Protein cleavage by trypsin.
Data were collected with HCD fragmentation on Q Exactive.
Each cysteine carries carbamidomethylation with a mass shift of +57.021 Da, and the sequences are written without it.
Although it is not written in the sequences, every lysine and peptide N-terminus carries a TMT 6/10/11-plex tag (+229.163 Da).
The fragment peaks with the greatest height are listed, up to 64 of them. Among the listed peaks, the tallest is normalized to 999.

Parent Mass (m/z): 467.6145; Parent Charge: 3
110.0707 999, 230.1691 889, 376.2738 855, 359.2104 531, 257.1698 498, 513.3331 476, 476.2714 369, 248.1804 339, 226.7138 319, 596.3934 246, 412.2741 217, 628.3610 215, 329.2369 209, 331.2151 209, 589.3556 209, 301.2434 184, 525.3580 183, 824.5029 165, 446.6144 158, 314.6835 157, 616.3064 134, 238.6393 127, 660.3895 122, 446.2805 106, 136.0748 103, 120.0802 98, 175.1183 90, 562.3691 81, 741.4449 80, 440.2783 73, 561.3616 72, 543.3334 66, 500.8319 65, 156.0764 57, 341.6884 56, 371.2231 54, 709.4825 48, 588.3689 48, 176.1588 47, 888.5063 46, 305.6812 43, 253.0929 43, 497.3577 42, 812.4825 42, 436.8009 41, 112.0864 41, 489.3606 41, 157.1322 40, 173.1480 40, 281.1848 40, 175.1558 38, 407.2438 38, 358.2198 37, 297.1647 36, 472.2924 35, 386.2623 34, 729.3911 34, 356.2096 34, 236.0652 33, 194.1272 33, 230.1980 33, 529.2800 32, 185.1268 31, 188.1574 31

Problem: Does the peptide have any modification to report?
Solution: Yes, it has oxidation on M2.

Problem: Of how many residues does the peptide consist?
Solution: 8 residues in total.

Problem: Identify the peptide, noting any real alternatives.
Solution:
- VM(+15.99)IALDHK - secure, 99%

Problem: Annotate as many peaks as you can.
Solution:
ion	m/z
H immonium	110.0707
whole tag	230.1691
y1	376.2738
y2(2+)	257.1698
y2	513.3331
b2	476.2714
b4-64	596.3934
b2-64	412.2741
y3	628.3610
b1	329.2369
b3	589.3556
a1	301.2434
b3-64	525.3580
b6-64	824.5029
parent-64(3+)+i	446.6144
y3(2+)	314.6835
b4	660.3895
parent-64(3+)	446.2805
y4	741.4449
a3	561.3616
y4(2+)	371.2231
b5-64	709.4825
b6	888.5063
y3-18(2+)	305.6812
internal-DH	253.0929
y5	812.4825
internal-IA-28	157.1322
internal-IA	185.1268

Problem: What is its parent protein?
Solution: (thale cress) hypothetical protein (AT9943_LOCUS13791, A0A7G2EVJ2), residues 334 to 341 (other genes whose proteins hold it: 1).

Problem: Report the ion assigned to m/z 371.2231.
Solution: That peak, m/z 371.2231, is y4(2+): the last 4 residues (LDHK), charge 2+.

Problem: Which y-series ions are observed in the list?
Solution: y1, y2, y3, y4 and y5.

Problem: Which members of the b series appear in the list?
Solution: b1, b2, b3, b4 and b6.